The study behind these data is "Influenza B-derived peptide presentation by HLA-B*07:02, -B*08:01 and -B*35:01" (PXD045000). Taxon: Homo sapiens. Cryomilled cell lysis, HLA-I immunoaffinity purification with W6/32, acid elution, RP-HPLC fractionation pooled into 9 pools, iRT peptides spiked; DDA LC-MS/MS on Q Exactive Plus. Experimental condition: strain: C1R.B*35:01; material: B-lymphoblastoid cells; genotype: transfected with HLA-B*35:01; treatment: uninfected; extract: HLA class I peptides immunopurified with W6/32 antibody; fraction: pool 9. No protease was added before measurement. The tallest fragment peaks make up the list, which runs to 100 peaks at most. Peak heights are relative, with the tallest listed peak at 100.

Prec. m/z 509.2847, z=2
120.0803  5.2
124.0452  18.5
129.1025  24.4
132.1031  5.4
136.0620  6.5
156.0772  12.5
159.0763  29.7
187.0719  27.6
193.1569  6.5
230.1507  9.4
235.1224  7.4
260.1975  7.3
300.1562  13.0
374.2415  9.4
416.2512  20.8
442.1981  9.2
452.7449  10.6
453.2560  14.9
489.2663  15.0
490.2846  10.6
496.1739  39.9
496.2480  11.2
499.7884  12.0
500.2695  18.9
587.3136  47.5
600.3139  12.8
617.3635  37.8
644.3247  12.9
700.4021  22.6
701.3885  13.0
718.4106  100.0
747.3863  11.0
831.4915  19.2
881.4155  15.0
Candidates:
1. DAITKDNKL | 0.99
Error: +4.5 ppm
Cleavages seen: 7 of 8
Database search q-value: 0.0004
Source protein: Ubiquitin carboxyl-terminal hydrolase 38 (USP38, Q8NB14)
Position in protein: 978-986
Protein's organism: Homo sapiens
Residues whose order the peaks leave open: D1-A2
Peak assignments:
y6: 718.4106
y5: 617.3635
a2: 159.0763
b2: 187.0719
y6-18: 700.4021
y7^2+: 416.2512
y7: 831.4915
y4: 489.2663
y6-17: 701.3885
b3: 300.1562
b6: 644.3247
y3: 374.2415
internal-TK: 230.1507
y2: 260.1975
y1: 132.1031